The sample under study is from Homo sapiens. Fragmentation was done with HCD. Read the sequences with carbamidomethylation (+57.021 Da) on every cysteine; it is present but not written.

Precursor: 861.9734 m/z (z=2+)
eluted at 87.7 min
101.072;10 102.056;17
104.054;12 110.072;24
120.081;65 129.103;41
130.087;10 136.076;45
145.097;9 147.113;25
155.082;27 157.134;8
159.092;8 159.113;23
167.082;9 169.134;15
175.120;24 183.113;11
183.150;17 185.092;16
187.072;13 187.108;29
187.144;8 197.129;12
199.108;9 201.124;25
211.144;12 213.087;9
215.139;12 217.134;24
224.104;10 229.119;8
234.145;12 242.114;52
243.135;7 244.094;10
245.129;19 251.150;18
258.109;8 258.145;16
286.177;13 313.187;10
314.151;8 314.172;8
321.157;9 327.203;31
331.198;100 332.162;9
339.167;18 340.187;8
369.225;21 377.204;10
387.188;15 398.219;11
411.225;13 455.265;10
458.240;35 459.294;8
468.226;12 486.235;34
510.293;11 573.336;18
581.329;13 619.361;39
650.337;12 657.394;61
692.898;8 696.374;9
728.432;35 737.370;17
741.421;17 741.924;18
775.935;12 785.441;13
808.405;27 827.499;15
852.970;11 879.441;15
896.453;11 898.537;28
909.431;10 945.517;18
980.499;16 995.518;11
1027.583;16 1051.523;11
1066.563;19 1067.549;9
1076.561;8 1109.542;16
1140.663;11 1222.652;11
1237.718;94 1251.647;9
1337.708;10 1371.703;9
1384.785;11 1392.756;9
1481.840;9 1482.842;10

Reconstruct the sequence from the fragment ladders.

The precursor is at m/z 861.9734, its charge is 2+, and its neutral mass is 1721.932 Da.

y ladder, read from the C-terminal end, beginning with water plus a proton (19.018):
y1 147.113: +128.095 = K
y2 234.145: +87.032 = S
y3 331.198: +97.053 = P
y4 459.294: +128.096 = K
y6 657.394: +198.100 = possibly P + T
y7 728.432: +71.038 = A
y8 827.499: +99.067 = V
y9 898.537: +71.038 = A
y10 1027.583: +129.046 = E
y11 1140.663: +113.080 = L/I
y12 1237.718: +97.055 = P
y13 1384.785: +147.067 = F
y14 1481.840: +97.055 = P
From: last y ion; to: whole peptide (MH+); difference: 241.10 = a gap, not read here

b ions: N-terminus first, starting mass one proton (1.007):
b2 155.082: +154.075 = possibly G + P
b3 242.114: +87.032 = S
b4 339.167: +97.053 = P
b5 486.235: +147.068 = F
b7 696.374: +210.139 = possibly L/I + P
b9 896.453: +200.079 = possibly A + E
b10 995.518: +99.065 = V
b11 1066.563: +71.045 = A
b(n) 1392.756: +326.193 = a gap, not read here
From the last b ion to the whole peptide (MH+ - H2O): 312.17 = a gap, not read here

Sequence with mass gaps: [154.075]SPFPLEAVA[198.100]KPSK. L stands for leucine or isoleucine, which have the same mass.

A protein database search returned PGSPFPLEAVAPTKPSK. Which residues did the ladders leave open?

154.075: PG, 154.074 by calculation
198.100: PT, 198.100 by calculation
The whole peptide comes to 1721.935 Da, against 1721.932 measured.

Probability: 99%
Fragment matches: 147.113 is y1 +K, 234.145 is y2 +S, 331.198 is y3 +P, 459.294 is y4 +K, 657.394 is y6 +PT, 728.432 is y7 +A, 827.499 is y8 +V, 898.537 is y9 +A, 1027.583 is y10 +E, 1140.663 is y11 +L, 1237.718 is y12 +P, 619.361 is y12 2+, 1384.785 is y13 +F, 692.898 is y13 2+, 1481.840 is y14 +P, 741.421 is y14 2+, 155.082 is b2 +PG, 242.114 is b3 +S, 339.167 is b4 +P, 486.235 is b5 +F, 696.374 is b7 +PL, 896.453 is b9 +EA, 995.518 is b10 +V, 1066.563 is b11 +A, 1392.756 is b14 +PTK, 129.103 is y1-H2O, 130.087 is y1-NH3, 313.187 is y3-H2O, 314.172 is y3-NH3, 775.935 is y15-H2O 2+, 224.104 is b3-H2O, 321.157 is b4-H2O, 468.226 is b5-H2O, 458.240 is a5, 852.970 is parent-H2O 2+, 167.082 is internal SP-H2O, 183.150 is internal PL-CO, 185.092 is internal SP, 199.108 is internal PT, 211.144 is internal PL, 215.139 is internal LE-CO, 217.134 is internal PF-CO, 243.135 is internal LE, 245.129 is internal PF, 314.151 is internal SPF-H2O, 327.203 is internal PTK, 332.162 is internal SPF, 340.187 is internal PLE, 411.225 is internal PLEA, 455.265 is internal PFPL, 510.293 is internal PLEAV, 581.329 is internal PLEAVA, 102.056 is imm. E, 120.081 is imm. F, 741.924 is y14 2+ isotope, 1482.842 is y14 isotope